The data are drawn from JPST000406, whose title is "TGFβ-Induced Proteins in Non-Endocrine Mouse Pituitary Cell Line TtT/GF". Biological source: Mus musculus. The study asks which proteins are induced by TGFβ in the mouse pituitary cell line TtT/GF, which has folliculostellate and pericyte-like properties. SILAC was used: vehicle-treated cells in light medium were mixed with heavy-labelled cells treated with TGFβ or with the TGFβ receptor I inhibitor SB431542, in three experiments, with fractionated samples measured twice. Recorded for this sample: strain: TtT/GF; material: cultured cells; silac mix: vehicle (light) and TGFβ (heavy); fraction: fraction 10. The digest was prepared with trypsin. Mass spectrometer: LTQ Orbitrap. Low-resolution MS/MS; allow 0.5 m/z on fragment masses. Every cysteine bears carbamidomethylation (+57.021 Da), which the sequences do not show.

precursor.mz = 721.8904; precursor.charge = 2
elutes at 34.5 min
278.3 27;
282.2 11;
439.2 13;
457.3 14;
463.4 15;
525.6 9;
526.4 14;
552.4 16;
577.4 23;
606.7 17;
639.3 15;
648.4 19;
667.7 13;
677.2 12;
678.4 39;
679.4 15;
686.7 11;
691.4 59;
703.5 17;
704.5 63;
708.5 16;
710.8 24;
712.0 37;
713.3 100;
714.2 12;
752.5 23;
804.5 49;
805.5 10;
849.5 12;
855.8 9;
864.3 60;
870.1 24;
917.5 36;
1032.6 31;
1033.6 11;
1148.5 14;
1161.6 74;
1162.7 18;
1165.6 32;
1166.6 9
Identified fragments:
713.3	parent-H2O²⁺
1161.6	y10
691.4	y6
804.5	y7
917.5	y8
1165.6	b10
1032.6	y9
278.3	y2
577.4	y5
752.5	b6
648.4	y11²⁺
1162.7	y10 M+1
463.4	y4
639.3	b5
526.4	b4
849.5	b7-NH3
282.2	b2
1033.6	y9 M+1
805.5	y7 M+1
1166.6	b10 M+1
Potential peptides:
* FK[Label:13C(6)]EDLLNNGQPR[Label:13C(6)] [99%]
Mods: a heavy SILAC label on K2 and a heavy SILAC label on R12 | Chemical formula: C50[13C]12H99N19O20 | Precursor error: -3.7 ppm | Intensity explained: 57% | Bonds covered: 9 of 11 | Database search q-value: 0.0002 | Precursor neutral mass: 1441.766 Da